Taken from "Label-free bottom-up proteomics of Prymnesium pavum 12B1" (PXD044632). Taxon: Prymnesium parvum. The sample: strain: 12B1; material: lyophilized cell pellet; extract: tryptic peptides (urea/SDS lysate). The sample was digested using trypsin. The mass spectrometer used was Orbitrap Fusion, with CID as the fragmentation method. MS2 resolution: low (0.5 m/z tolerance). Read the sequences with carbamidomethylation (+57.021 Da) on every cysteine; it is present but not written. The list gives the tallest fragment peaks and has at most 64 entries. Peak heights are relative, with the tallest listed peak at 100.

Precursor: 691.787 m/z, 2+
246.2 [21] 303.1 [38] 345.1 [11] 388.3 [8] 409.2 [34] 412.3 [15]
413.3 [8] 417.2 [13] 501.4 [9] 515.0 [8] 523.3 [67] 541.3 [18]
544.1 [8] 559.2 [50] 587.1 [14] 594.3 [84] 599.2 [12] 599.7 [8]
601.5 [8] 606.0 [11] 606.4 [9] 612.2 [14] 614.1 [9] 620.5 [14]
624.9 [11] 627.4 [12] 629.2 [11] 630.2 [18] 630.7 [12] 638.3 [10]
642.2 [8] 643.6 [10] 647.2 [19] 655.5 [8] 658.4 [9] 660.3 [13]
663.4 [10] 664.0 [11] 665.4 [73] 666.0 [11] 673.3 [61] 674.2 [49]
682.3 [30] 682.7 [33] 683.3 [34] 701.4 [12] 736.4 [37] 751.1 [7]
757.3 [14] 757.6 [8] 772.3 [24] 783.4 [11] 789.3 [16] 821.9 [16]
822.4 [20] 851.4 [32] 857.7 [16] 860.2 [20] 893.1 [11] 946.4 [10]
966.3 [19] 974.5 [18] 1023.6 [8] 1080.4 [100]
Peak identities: y2 +AR at 246.2; y3 +Y at 409.2; y4 +N at 523.3; y5 +A at 594.3; y6 +A at 665.4; y7 +A at 736.4; y8 +D at 851.4; y9 +D at 966.3; y10 +N at 1080.4; y11(2+) +M at 606.4; b3 +NGM at 303.1; b4 +N at 417.2; b6 +DD at 647.2; b8 +AA at 789.3; b9 +A at 860.2; b10 +N at 974.5; b6-18 at 629.2; b6-17 at 630.2; b8-17 at 772.3; a10 at 946.4; prec-18(2+) at 682.7
Best match: NGMNDDAAANYAR
Confidence in the match: 99%
Runners-up: none
Elemental formula: C54H83N19O22S
Monoisotopic mass: 1381.5681 Da
Explained intensity: 52%
Order taken from the database: N1-G2, A12-R13